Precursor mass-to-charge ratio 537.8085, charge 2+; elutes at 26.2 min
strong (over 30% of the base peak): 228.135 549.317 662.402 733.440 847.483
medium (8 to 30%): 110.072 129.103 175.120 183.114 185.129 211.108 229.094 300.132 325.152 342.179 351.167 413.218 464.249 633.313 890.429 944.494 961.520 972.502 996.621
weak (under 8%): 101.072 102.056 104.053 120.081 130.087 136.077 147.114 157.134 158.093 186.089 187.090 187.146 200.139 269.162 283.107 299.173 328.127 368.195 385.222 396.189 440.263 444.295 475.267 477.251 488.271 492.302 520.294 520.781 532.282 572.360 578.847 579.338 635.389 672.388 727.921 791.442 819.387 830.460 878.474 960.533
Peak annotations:
  175.120 y1
  549.317 y5
  662.402 y6
  733.440 y7
  847.483 y8
  961.520 y9
  228.135 b2
  342.179 b3
  413.218 b4
  158.093 y1-NH3
  475.267 y4-NH3
  830.460 y8-NH3
  944.494 y9-NH3
  211.108 b2-NH3
  325.152 b3-NH3
  396.189 b4-NH3
  200.139 a2
  385.222 a4
  157.134 AL-CO internal
  185.129 AL internal
  186.089 NA internal
  229.094 NN internal
  299.173 NAL internal
  300.132 NNA internal
  120.081 immonium F
Best match: LNNALGGFIR, probability 99%
Modified residues: none
Calculated mass: 1073.5982 Da
Precursor mass error: +4.0 ppm
Share of listed intensity explained: 66%
Bond coverage: 6 of 9
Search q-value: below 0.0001
Source protein: Proline--tRNA ligase (proS, A0A8S0WQD2)
Protein positions: 306-315
Measured neutral mass: 1073.602 Da
Order not fixed by the main ion series: G6-I9

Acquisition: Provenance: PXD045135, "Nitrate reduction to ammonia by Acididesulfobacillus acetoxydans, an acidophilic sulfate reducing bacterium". Organism of origin: Acididesulfobacillus acetoxydans. The sample: strain: DSM 29876; material: cells; medium: anoxic basal medium with glycerol and yeast extract; time: mid-exponential phase; treatment: nitrate as electron acceptor (20 mM nitrate). Protease for the digest: trypsin. Spectra were acquired by HCD fragmentation; the instrument was Orbitrap Exploris 480.